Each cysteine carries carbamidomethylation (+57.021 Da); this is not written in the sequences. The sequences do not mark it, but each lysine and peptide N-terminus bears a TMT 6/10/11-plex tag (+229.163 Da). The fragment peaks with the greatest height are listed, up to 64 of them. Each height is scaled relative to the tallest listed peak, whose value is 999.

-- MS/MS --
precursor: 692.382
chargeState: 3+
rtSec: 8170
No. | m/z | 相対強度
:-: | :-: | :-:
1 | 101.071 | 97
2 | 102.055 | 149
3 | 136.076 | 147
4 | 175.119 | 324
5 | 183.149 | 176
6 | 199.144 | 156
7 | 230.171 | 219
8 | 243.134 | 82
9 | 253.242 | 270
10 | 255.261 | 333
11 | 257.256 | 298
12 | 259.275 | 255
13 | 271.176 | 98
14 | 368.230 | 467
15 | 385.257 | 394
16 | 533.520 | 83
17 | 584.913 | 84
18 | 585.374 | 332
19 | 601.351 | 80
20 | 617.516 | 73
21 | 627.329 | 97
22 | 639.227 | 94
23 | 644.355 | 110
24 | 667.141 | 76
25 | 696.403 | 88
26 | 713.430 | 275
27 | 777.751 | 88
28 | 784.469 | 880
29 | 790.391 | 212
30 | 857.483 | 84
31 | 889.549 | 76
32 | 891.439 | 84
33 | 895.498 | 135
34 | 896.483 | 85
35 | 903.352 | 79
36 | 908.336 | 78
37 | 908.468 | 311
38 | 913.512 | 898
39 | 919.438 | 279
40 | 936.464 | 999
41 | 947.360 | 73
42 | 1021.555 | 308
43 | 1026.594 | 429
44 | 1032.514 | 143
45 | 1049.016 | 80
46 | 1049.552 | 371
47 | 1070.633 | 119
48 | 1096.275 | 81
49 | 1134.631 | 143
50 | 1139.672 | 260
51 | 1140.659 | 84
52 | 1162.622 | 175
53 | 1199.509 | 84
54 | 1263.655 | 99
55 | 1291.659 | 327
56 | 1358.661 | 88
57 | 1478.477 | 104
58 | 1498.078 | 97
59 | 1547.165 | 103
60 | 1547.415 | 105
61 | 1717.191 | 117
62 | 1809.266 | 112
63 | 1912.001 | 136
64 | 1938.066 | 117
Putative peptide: REEYELLEAQSIPLR
ID confidence: very high, 99%
Mods: only the fixed ones | Backbone bonds with an ion: 9 of 14 | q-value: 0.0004 | Protein match: Adenylate kinase (MGAL_10B025828, A0A8B6CT20) | Taxon: Mytilus galloprovincialis | Precursor neutral mass: 2074.124 Da | Order not fixed by the main ion series: R1-E3, Y4-E5, S11-I12, P13-L14
Assignments:
| m/z | ion |
|---|---|
| 101.071 | imm. Q |
| 102.055 | imm. E |
| 136.076 | imm. Y |
| 175.119 | y(1) |
| 230.171 | whole tag |
| 243.134 | internal-EL |
| 271.176 | y(2)-NH3 |
| 368.230 | y(3)-NH3 |
| 385.257 | y(3) |
| 585.374 | y(5) |
| 627.329 | b(3)-NH3 |
| 644.355 | b(3) |
| 696.403 | y(6)-NH3 |
| 713.430 | y(6) |
| 784.469 | y(7) |
| 790.391 | b(4)-NH3 |
| 895.498 | y(8)-H2O |
| 896.483 | y(8)-NH3 |
| 908.468 | a(5) |
| 913.512 | y(8) |
| 919.438 | b(5)-NH3 |
| 936.464 | b(5) |
| 1021.555 | a(6) |
| 1026.594 | y(9) |
| 1032.514 | b(6)-NH3 |
| 1049.552 | b(6) |
| 1134.631 | a(7) |
| 1139.672 | y(10) |
| 1162.622 | b(7) |

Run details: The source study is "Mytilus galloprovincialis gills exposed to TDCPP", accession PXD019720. Sample organism: Mytilus galloprovincialis. Experimental condition: run type: fraction series; material: gills; mixed conditions: control, solvent control (acetone) and TDCPP 10 µg/L at 7 and 28 days; extract: high pH reversed-phase peptide fraction; fraction: fraction 3. Digestion enzyme: trypsin. Measured on LTQ Orbitrap Elite.